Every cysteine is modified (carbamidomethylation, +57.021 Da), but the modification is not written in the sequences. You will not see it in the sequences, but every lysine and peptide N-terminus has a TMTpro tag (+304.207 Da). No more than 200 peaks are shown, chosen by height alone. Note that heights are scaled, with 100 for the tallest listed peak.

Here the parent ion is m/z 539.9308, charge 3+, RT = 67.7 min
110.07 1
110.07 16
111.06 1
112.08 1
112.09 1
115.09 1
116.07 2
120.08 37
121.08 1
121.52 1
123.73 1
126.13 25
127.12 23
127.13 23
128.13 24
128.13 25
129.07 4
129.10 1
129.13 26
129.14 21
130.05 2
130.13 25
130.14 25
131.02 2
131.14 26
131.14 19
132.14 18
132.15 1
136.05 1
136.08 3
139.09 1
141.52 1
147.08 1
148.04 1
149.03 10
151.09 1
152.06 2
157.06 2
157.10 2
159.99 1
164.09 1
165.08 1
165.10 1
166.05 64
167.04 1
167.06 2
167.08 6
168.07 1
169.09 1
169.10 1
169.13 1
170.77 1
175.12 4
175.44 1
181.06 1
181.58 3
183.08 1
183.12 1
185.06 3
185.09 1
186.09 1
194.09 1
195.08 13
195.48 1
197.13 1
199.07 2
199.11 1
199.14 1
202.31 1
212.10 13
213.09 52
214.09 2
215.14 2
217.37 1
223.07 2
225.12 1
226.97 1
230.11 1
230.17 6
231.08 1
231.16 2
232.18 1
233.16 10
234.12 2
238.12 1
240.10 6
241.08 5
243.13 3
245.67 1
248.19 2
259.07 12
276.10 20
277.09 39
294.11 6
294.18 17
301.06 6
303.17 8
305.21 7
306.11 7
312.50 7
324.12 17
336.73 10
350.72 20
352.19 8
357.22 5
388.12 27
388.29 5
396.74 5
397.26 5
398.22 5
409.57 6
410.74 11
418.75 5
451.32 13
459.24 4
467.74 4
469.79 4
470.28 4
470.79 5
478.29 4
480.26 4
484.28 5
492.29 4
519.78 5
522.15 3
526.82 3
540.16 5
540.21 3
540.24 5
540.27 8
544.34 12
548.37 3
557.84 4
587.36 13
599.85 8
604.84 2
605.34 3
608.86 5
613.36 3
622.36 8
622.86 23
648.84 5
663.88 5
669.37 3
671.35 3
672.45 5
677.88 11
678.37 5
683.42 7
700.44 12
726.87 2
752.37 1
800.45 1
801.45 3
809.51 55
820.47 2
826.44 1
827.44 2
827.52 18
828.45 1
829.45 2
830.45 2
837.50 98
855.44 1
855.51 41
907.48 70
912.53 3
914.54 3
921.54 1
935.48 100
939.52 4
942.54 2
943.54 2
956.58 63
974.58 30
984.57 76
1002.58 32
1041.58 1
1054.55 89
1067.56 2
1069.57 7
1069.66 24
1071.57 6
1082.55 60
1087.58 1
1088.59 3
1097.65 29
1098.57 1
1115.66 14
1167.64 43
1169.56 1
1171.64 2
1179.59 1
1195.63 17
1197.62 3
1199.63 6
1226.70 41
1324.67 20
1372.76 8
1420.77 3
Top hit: RGS(+79.97)LHFIEQM(+15.99)
Posterior probability: 0.99
PTMs: phosphorylation on S3 and oxidation on M10
Formula: C61[13C]7H110N17[15N]2O22PS
Theoretical neutral mass: 1616.7707 Da
Mass error: -0.1 ppm
Intensity explained: 58%
From protein: Adhesion G-protein coupled receptor G2 (Adgrg2, Q8CJ12)
Location: 1000-1009
Organism: Mus musculus
Measured neutral mass: 1616.771 Da
Matched peaks: 110.07 is imm H | 112.09 is imm R-NH3 | 120.08 is imm F | 121.08 is imm F M+1 | 126.13 is tag reporter | 127.12 is tag reporter | 127.13 is tag reporter | 128.13 is tag reporter | 128.13 is tag reporter | 129.13 is tag reporter | 129.14 is tag reporter | 130.13 is tag reporter | 130.14 is tag reporter | 131.14 is tag reporter | 131.14 is tag reporter | 132.14 is tag reporter | 132.15 is tag reporter | 148.04 is y1-H2O+ | 166.05 is y1+ | 167.06 is y1+ M+1 | 215.14 is int. IE-CO | 225.12 is int. IE-H2O | 230.11 is y2-CH4SO+ | 231.16 is b1++ | 243.13 is int. IE | 276.10 is y2-H2O+ | 277.09 is y2-NH3+ | 294.11 is y2+ | 294.18 is b3-H3PO4++ | 305.21 is intact tag | 350.72 is b4-H3PO4++ | 398.22 is int. LHF | 459.24 is b5-H2O++ | 587.36 is b3-H3PO4+ | 677.88 is b9-H3PO4++ | 700.44 is b4-H3PO4+ | 726.87 is b9++ | 837.50 is b5-H3PO4+ | 907.48 is a5+ | 935.48 is b5+ | 984.57 is b6-H3PO4+ | 1054.55 is a6+ | 1082.55 is b6+ | 1097.65 is b7-H3PO4+ | 1167.64 is a7+ | 1195.63 is b7+ | 1226.70 is b8-H3PO4+ | 1324.67 is b8+

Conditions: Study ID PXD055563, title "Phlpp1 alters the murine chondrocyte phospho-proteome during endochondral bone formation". Organism: Mus musculus. Sample details: material: chondrocytes; extract: phosphopeptide enriched (Fe-NTA); fraction: 05. Digestion was done with trypsin. Instrument used: Orbitrap Fusion Lumos.